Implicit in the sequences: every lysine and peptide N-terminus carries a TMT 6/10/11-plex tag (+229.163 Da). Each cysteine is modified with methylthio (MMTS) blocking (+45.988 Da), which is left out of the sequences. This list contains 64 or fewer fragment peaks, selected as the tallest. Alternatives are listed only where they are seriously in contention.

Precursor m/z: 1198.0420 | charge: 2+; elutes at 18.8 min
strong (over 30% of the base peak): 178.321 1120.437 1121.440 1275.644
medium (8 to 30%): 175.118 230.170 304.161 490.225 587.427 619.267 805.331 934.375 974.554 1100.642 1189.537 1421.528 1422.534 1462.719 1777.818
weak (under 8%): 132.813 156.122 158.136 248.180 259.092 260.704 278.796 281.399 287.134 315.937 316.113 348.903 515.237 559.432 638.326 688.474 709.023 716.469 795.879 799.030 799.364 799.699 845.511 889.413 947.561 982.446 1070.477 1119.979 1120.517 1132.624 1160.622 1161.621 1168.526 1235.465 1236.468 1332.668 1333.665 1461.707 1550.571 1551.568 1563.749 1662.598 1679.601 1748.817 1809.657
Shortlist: {"KEEEGEDGEEGEEGEER": 0.99}
Mods: only the fixed ones; Chemical formula: C90[13C]8H153N23[15N]2O44; Calculated mass: 2394.0712 Da; Error: -0.7 ppm; Source protein: SH3 domain-binding glutamic acid-rich protein (Sh3bgr, Q9WUZ7); Residues: 159-175; Protein's organism: Mus musculus; Order taken from the database: G5-E6, G11-E12, G14-E15
Ion assignments: y10 13C at 1121.44, y10 at 1120.44, b7 at 1275.64, tag ion at 230.17, precursor-NH3^2+ at 1189.54, y4 at 490.23, y1 at 175.12, y2 at 304.16, y7 at 805.33, y5 at 619.27, b1 at 587.43, y13 13C at 1422.53, y8 at 934.38, b4 at 974.55, y13 at 1421.53, b3 at 845.51, a1 at 559.43, b2 at 716.47, y15 at 1679.60, y2-NH3 at 287.13, y14 13C at 1551.57, int. EEG at 316.11, y15-NH3 at 1662.60, b6 at 1160.62, a6 at 1132.62, b10^2+ at 795.88, y11 at 1235.47, a2 at 688.47, y14 at 1550.57, b8 13C at 1333.67, b8 at 1332.67, b9 at 1461.71, int. EE at 259.09

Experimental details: The sample is from Mus musculus. Sample details: strain: C57BL/6J; material: quadriceps muscle; extract: TiO2 phosphopeptide enrichment (acetyl-lysine flow-through); sex: female; mixed groups: young, aged, aged + Corylin, pooled reference. Digestion was done with trypsin. Spectrometer: Orbitrap Fusion Lumos.